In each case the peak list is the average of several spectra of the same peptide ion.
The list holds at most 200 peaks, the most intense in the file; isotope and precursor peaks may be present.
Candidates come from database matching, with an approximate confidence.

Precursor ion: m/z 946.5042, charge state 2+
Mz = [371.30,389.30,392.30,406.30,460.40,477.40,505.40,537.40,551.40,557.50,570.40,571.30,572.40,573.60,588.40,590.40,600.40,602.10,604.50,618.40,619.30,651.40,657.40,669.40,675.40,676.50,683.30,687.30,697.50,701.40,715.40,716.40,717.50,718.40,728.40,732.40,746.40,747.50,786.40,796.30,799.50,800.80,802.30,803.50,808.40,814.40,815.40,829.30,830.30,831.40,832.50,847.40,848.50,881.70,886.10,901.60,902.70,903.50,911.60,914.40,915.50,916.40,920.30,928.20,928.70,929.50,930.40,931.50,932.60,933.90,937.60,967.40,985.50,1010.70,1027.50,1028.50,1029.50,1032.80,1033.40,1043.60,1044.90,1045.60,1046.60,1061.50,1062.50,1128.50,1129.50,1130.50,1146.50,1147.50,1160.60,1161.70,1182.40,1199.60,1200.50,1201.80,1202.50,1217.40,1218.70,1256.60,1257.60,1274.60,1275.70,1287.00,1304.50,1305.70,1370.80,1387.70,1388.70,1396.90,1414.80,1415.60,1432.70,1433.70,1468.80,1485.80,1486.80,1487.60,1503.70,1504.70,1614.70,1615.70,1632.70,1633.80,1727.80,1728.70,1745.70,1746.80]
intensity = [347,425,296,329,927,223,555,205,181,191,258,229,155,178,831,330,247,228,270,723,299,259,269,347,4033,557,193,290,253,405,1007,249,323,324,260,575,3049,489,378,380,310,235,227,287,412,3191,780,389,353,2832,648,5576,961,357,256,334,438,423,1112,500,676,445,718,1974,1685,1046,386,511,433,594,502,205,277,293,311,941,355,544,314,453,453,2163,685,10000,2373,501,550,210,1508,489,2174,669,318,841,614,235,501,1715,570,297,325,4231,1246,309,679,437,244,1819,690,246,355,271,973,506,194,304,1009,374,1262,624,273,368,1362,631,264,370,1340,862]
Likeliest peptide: LYEVLNVDVTASQAELK (secure)
Modified residues: none
Formula: C84H138N20O29
Residues the ladder does not order: L1-E3, D8-V9
Interpreted peaks: y3 (389.30), b3 (406.30), y4 (460.40), y5 (588.40), a5 (590.40), b5 (618.40), b5+i (619.30), y6-H2O (657.40), y6 (675.40), y6+i (676.50), b6-NH3 (715.40), b6-NH3+i (716.40), y7-H2O (728.40), b6 (732.40), y7 (746.40), y7+i (747.50), a7 (803.50), b7-NH3 (814.40), b7-NH3+i (815.40), y8-H2O (829.30), b7 (831.40), b7+i (832.50), y8 (847.40), y8+i (848.50), b9-H2O (1027.50), b9-NH3 (1028.50), b9-NH3+i (1029.50), b9 (1045.60), b9+i (1046.60), y10 (1061.50), y10+i (1062.50), b10-H2O (1128.50), b10-NH3 (1129.50), b10-NH3+i (1130.50), b10 (1146.50), b10+i (1147.50), y11 (1160.60), y11+i (1161.70), b11-H2O (1199.60), y12-H2O (1256.60), y12-NH3 (1257.60), y12 (1274.60), y12+i (1275.70), y13 (1387.70), y13+i (1388.70), b13 (1432.70), b13+i (1433.70), y14-H2O (1468.80), b14-H2O (1485.80), y14 (1486.80), b14 (1503.70), b14+i (1504.70), b15-H2O (1614.70), b15 (1632.70), b15+i (1633.80), b16-H2O (1727.80), b16 (1745.70), b16+i (1746.80)

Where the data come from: Source organism: Schizosaccharomyces pombe. Which fragmentation method? CID. Expect fragment mass errors of up to 0.5 m/z.